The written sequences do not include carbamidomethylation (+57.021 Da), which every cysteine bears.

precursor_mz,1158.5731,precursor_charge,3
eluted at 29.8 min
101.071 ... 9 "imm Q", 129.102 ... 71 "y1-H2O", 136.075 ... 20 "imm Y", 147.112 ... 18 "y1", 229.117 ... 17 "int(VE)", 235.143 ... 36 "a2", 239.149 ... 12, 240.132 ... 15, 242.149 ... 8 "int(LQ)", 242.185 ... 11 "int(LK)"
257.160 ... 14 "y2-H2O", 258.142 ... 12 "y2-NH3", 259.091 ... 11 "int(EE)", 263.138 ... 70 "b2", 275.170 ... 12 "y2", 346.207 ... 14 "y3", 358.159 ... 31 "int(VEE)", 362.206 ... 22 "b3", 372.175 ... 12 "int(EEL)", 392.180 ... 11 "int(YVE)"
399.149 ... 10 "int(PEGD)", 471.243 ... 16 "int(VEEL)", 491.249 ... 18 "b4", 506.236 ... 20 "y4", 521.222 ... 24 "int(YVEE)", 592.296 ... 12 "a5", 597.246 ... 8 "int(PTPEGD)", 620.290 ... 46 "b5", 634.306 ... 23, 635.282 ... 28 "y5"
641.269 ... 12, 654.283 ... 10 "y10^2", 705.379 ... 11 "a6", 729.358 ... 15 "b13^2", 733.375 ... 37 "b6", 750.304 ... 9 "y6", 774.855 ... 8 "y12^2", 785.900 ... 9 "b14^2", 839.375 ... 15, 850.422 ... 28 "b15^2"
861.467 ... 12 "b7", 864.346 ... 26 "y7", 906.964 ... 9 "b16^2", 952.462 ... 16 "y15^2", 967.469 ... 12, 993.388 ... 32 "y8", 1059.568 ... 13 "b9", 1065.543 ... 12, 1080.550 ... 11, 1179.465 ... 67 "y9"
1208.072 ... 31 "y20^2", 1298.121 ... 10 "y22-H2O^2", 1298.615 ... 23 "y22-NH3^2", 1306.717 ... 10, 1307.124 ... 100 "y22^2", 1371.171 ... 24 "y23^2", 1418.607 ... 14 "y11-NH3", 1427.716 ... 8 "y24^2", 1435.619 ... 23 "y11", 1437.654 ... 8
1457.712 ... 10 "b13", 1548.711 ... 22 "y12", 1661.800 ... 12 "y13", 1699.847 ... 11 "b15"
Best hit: VYVEELKPTPEGDLEILLQKWENDECAQK, probability 99%
Monoisotopic mass: 3472.7072 Da
Precursor error: -2.8 ppm
Intensity explained: 90%
Cleavages seen: 23 of 28
Neutral mass: 3472.697 Da
Order not fixed by the main ion series: V1-Y2, P8-T9, P10-D13

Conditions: The peptides result from digestion with trypsin. The peptides were measured on Orbitrap Exploris 480.